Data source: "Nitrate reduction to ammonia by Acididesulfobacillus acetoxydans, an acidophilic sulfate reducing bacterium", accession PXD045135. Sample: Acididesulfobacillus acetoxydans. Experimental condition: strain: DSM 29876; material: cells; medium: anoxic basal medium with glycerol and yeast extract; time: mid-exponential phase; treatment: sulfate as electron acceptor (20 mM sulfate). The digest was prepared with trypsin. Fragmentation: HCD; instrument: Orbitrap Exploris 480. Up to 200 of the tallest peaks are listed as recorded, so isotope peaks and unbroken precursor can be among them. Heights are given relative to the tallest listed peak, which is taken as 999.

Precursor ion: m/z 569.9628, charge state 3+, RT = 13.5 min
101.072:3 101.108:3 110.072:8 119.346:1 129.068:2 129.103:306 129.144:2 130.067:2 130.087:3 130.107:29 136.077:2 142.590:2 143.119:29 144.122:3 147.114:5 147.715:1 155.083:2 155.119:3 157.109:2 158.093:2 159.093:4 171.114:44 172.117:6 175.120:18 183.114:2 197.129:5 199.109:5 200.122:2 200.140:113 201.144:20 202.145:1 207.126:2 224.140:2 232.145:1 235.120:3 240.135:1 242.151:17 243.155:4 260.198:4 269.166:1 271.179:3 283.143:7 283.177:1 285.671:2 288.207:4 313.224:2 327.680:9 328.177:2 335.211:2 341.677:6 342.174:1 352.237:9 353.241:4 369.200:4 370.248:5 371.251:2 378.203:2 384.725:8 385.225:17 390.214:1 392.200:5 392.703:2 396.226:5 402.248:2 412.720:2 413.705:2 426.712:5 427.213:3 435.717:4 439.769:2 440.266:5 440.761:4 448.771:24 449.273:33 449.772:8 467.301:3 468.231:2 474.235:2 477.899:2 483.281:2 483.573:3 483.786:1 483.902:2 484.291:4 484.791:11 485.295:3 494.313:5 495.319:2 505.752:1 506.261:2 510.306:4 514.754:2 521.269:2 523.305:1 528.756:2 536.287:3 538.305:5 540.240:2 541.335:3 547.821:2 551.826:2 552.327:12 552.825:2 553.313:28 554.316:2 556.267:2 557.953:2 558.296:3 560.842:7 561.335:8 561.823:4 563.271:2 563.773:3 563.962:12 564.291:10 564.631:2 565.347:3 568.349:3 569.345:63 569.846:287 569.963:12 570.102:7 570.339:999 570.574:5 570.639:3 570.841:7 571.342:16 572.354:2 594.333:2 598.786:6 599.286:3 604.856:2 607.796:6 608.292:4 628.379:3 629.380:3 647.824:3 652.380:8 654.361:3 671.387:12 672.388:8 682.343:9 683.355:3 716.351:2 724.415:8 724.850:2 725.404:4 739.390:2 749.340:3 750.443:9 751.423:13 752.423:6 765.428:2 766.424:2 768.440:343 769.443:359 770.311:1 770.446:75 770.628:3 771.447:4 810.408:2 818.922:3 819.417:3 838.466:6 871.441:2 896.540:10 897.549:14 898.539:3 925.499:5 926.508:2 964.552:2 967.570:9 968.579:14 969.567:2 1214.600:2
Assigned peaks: 147.114 is y1, 260.198 is y2, 494.313 is y4, 565.347 is y5, 283.177 is y5++, 652.380 is y6, 838.466 is y7, 925.499 is y8, 818.922 is y14++, 129.068 is b2, 682.343 is b6, 341.677 is b6++, 392.200 is b7++, 435.717 is b8++, 528.756 is b9++, 607.796 is b11++, 724.850 is b13++, 129.103 is y1-H2O, 130.087 is y1-NH3, 810.408 is y14-NH3++, 426.712 is b8-H2O++, 563.271 is b10-H2O++, 598.786 is b11-H2O++, 101.072 is a2, 563.962 is prec-H2O+++, 569.963 is prec+++, 101.108 is Imm-K, 110.072 is Imm-H, 136.077 is Imm-Y, 159.093 is Imm-W, 392.703 is b7++ isotope, 427.213 is b8-H2O++ isotope, 495.319 is y4 isotope, 563.773 is b10-H2O++ isotope, 564.291 is prec-H2O+++ isotope, 564.631 is prec-H2O+++ 2nd isotope, 599.286 is b11-H2O++ isotope, 819.417 is y14++ isotope, 926.508 is y8 isotope
Possible peptides:
1. AGYRPHTSWSAPHIK [90%]
Mods: none
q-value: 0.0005
Protein: NarG-like domain protein (DEACI_2850, A0A8S0XYH1)
Termini: one end was not made by the enzyme
Residues whose order the peaks leave open: Y3-H6, P12-H13